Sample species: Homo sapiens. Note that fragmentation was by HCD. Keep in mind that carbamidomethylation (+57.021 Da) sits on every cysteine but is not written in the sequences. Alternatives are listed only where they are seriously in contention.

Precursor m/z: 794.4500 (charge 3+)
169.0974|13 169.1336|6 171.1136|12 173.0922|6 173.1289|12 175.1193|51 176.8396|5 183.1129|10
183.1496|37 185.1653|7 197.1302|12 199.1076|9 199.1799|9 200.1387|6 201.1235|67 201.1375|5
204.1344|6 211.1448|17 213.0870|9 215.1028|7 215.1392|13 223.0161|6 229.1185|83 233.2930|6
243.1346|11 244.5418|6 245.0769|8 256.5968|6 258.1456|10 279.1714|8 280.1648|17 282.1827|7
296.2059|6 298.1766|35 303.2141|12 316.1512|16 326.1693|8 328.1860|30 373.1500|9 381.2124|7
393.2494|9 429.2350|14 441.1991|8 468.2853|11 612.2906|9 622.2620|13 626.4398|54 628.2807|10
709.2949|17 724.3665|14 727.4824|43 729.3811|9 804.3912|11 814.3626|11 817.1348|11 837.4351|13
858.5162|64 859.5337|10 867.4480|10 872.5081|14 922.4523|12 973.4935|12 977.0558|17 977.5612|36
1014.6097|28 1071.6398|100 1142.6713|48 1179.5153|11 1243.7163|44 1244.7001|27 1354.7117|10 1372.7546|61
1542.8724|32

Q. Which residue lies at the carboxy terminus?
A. The residue is arginine (R).

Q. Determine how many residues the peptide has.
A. The peptide has 23 residues.

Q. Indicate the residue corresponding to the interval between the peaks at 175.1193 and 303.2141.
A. Gap of 128.0948 observed, consistent with residue mass 128.0950 for lysine (K).

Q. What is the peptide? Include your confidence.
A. LDVTPLSLGIETAGGVMTPLIKR (confidence 0.90)

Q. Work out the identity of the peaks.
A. 171.1136 [int. LG]; 173.0922 [int. TA]; 175.1193 [y1+]; 183.1496 [int. PL-CO]; 199.1076 [int. TP]; 200.1387 [y3-NH3++]; 201.1235 [a2+]; 211.1448 [int. PL]; 215.1028 [int. DV]; 215.1392 [int. IE-CO]; 229.1185 [b2+]; 243.1346 [int. IE]; 258.1456 [int. SLG]; 280.1648 [int. VTP-H2O]; 298.1766 [int. VTP]; 303.2141 [y2+]; 316.1512 [int. DVT]; 328.1860 [b3+]; 429.2350 [b4+]; 468.2853 [int. PLSLG]; 626.4398 [y5+]; 727.4824 [y6+]; 858.5162 [y7+]; 977.0558 [y19++]; 977.5612 [y19++ isotope]; 1014.6097 [y9+]; 1071.6398 [y10+]; 1142.6713 [y11+]; 1243.7163 [y12+]; 1372.7546 [y13+]; 1542.8724 [y15+]

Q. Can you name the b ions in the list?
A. b2, b3 and b4.

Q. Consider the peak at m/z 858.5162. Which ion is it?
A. mz=858.5162; ion=y7+; description=the last 7 residues (MTPLIKR), charge 1+

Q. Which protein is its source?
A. Heat shock-related 70 kDa protein 2 (HSPA2, P54652), residues 397 to 419.

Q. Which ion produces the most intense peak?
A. The ion y10+ gives the peak at m/z 1071.6398; it corresponds to the last 10 residues (GGVMTPLIKR), charge 1+.